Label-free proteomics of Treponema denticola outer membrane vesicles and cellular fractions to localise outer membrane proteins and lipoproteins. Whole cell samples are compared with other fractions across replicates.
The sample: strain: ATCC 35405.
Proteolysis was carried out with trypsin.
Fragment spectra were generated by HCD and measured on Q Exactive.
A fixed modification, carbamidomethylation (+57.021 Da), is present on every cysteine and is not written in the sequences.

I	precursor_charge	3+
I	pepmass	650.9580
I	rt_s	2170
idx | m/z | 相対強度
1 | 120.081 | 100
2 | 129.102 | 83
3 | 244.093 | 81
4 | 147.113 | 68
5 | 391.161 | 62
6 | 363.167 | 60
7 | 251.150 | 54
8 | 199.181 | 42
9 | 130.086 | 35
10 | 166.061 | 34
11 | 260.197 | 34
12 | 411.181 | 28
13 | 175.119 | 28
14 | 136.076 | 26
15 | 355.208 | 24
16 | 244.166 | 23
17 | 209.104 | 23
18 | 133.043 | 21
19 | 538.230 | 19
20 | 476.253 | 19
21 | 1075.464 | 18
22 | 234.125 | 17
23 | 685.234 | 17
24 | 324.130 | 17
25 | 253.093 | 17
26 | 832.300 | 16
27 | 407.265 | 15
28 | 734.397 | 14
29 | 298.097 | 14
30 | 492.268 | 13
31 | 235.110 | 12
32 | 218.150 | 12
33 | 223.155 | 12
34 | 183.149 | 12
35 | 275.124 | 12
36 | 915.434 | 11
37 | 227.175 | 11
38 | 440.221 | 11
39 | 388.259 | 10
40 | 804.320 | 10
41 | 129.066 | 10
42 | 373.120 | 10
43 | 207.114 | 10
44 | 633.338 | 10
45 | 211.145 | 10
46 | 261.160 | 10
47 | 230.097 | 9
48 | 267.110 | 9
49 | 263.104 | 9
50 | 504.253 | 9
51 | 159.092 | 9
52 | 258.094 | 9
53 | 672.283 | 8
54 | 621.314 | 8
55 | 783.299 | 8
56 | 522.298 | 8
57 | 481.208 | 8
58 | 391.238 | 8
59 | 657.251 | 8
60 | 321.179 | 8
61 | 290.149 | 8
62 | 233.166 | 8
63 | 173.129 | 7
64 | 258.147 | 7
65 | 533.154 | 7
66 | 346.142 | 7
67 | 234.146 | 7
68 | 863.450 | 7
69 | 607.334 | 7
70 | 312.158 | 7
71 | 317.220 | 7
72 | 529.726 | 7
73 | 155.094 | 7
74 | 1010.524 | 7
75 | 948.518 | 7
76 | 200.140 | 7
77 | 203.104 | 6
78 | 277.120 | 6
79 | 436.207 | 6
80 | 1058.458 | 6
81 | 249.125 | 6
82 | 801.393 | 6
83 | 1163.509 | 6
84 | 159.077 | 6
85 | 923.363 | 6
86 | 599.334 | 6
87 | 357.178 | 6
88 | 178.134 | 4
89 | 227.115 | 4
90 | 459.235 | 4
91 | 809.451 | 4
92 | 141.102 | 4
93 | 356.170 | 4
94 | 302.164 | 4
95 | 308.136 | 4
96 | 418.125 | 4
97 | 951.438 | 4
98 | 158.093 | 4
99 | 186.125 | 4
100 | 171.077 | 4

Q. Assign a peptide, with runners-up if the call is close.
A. IHCPCDASFEIEHHAK
How sure: 0.99

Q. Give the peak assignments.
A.
147.113 y1
218.150 y2
355.208 y3
492.268 y4
621.314 y5
734.397 y6
863.450 y7
251.150 b2
411.181 b3
783.299 b6
129.102 y1-H2O
130.086 y1-NH3
200.140 y2-H2O
923.363 b8-H2O
223.155 a2
373.120 internal PCD
418.125 internal CPC
120.081 immonium F
133.043 immonium C(cam)

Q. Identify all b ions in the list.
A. b2, b3 and b6.

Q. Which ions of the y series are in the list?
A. y1, y2, y3, y4, y5, y6 and y7.

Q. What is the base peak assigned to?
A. m/z 120.081 is identified as immonium F, representing the immonium ion of phenylalanine.

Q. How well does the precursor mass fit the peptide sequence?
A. The expected m/z is 650.9577, making the error +0.5 ppm.